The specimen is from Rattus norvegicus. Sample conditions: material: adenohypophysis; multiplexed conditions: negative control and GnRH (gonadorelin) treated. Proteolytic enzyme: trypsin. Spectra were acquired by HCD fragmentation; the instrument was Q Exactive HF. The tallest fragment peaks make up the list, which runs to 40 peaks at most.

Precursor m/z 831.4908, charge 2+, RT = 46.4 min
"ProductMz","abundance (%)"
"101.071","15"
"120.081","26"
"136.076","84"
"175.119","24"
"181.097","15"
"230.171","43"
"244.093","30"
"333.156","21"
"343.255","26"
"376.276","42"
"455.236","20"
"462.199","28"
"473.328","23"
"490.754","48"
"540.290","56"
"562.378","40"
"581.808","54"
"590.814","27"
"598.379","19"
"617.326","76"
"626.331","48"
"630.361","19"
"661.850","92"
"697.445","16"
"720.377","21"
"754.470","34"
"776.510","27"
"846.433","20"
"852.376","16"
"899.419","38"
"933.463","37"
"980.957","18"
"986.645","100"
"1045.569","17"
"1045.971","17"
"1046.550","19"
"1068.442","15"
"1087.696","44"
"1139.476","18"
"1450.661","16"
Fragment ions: 986.645 y7, 1087.696 y8, 230.171 intact tag, 376.276 y1, 562.378 y3, 462.199 b4, 776.510 y5, 120.081 immonium F, 333.156 b3
Putative peptide: FANEITPITISVK[+229.1629]
Estimated probability: 99%
Alternative assignments: n/a
Modifications: a TMT 6/10/11-plex tag on K13
Chemical formula: C74[13C]4H129N16[15N]O22
Calculated monoisotopic mass: 1660.9603 Da
Error: +4.1 ppm
Share of listed intensity explained: 27%
Backbone bonds with an ion: 7 of 12
Protein's organism: Rattus norvegicus